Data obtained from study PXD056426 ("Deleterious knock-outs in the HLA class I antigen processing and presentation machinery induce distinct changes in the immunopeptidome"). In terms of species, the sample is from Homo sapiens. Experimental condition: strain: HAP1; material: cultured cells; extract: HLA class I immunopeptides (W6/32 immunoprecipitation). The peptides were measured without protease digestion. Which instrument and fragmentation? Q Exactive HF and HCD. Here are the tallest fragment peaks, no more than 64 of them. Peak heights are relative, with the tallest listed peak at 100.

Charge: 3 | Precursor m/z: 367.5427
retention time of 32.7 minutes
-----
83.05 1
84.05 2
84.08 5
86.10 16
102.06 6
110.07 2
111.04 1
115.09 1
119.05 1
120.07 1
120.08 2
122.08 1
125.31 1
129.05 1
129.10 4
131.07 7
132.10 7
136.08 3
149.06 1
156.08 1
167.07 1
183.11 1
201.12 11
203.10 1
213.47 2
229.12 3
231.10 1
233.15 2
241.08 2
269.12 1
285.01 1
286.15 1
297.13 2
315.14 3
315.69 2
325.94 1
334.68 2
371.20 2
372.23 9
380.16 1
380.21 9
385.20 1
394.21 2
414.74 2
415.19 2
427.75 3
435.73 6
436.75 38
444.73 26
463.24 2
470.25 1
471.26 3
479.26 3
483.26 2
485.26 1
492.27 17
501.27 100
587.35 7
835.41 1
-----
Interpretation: VEERPRTTL [99%]
PTMs: none | Chemical formula: C46H81N15O16 | Monoisotopic mass: 1099.5986 Da | Error: +7.0 ppm | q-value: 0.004 | Protein match: Helicase-like transcription factor (HLTF, Q14527) | Location: 471-479
What each peak is:
84.05	imm. E-H2O
86.10	imm. L/I
102.06	imm. E
132.10	y1
201.12	a2
203.10	int TT
229.12	b2
233.15	y2
286.15	int ER
372.23	y6++
415.19	int EER
427.75	y7-H2O++
436.75	y7++
485.26	b8++
492.27	y8-H2O++
501.27	y8++
587.35	y5